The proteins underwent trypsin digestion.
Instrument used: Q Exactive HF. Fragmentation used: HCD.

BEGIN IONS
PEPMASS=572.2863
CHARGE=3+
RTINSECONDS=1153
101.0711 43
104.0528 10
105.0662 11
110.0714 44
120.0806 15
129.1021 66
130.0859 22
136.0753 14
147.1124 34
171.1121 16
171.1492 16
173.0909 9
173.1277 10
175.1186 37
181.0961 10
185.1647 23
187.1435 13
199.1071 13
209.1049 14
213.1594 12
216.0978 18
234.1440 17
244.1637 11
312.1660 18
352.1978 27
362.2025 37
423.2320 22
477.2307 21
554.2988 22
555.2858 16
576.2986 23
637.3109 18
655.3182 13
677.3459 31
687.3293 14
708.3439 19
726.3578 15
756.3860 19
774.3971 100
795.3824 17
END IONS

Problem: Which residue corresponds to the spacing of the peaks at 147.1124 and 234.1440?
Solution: Subtraction gives 87.0316, which matches the residue mass of serine (S) (87.0320).

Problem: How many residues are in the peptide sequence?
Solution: Length: 17 residues.

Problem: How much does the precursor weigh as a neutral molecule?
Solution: It is 1713.837 Da, since (m/z − 1.00728) × 3 gives that value.

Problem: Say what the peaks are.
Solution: immonium Q (101.0711); immonium M (104.0528); immonium H (110.0714); y1-18 (129.1021); y1-17 (130.0859); y1 (147.1124); int PT-28 (171.1121); y4-17^2+ (173.0909); int PT-18 (181.0961); a2 (187.1435); int PT (199.1071); int HA (209.1049); int SQ (216.0978); y2 (234.1440); b3 (352.1978); y4 (362.2025); b4 (423.2320); y5 (477.2307); y6 (576.2986); b6-18 (637.3109); b6 (655.3182); y7 (677.3459); b7-18 (708.3439); b7 (726.3578); y8-18 (756.3860); y8 (774.3971); b8-18 (795.3824)

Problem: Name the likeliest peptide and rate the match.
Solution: TIHAMTASQPTVDGASK
Confidence: high, 99%

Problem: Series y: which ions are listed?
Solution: y1, y2, y4, y5, y6, y7 and y8.

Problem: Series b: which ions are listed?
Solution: b3, b4, b6 and b7.

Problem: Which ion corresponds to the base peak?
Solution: m/z 774.3971 is due to y8, that is, the last 8 residues (PTVDGASK), charge 1+.

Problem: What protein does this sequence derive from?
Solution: Glyceraldehyde-3-phosphate dehydrogenase (GAPDH, T2B2L6), residues 157 to 173; it is shared, with other genes numbering 8.